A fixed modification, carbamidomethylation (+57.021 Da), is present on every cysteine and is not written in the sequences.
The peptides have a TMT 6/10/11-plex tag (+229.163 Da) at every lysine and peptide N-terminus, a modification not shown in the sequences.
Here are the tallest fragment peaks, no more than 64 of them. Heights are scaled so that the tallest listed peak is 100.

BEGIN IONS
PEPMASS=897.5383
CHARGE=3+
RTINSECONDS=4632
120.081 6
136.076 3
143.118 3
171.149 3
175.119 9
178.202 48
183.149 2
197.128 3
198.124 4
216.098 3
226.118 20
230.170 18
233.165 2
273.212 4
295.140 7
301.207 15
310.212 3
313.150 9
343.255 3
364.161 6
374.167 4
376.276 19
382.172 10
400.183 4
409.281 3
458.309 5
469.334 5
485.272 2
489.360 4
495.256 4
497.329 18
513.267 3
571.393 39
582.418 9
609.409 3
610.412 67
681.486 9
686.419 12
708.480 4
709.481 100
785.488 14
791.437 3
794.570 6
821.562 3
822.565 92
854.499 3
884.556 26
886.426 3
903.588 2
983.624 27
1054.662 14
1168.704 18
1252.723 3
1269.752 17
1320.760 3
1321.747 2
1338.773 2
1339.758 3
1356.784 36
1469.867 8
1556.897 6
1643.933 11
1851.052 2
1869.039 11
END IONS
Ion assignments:
y1 +R	175.119
y4 +GLI	458.309
y5 +L	571.393
y6 +D	686.419
y7 +V	785.488
y8 +V	884.556
y9 +V	983.624
y10 +A	1054.662
y11 +N	1168.704
y12 +T	1269.752
y13 +S	1356.784
y14 +L	1469.867
y15 +S	1556.897
y16 +S	1643.933
y18 +PQ	1869.039
b1 +A	301.207
b3 +PV	497.329
b4 +I	610.412
b5 +V	709.481
b6 +I	822.565
y12-NH3	1252.723
y13-H2O	1338.773
y13-NH3	1339.758
a1	273.212
a3	469.334
a4	582.418
a5	681.486
a6	794.570
internal PV	197.128
internal PQ-CO	198.124
internal QS	216.098
internal PQ	226.118
internal PQS-H2O	295.140
internal PVI	310.212
internal PQS	313.150
internal STNA	374.167
internal PQSS	400.183
internal PVIV	409.281
internal PQSSL	513.267
tag ion	230.170
Assignment: APVIVIPQSSLSTNAVVVDLGLIR, 0.99
Mods: only the fixed ones
Chemical formula: C119[13C]4H213N30[15N]O35
Calculated monoisotopic mass: 2689.5945 Da
Backbone bonds with an ion: 19 of 23
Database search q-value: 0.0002

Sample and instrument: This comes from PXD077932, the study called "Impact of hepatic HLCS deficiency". Source species: Mus musculus. The sample: run type: fraction series; material: liver; genotype: Hlcs floxed; time: 24 h fasted; tmt mix: eGFP-injected control and iCre-injected Hlcs liver knockout; fraction: 12. Digestion: trypsin. Spectra were acquired by HCD fragmentation; the instrument was Orbitrap Fusion Lumos.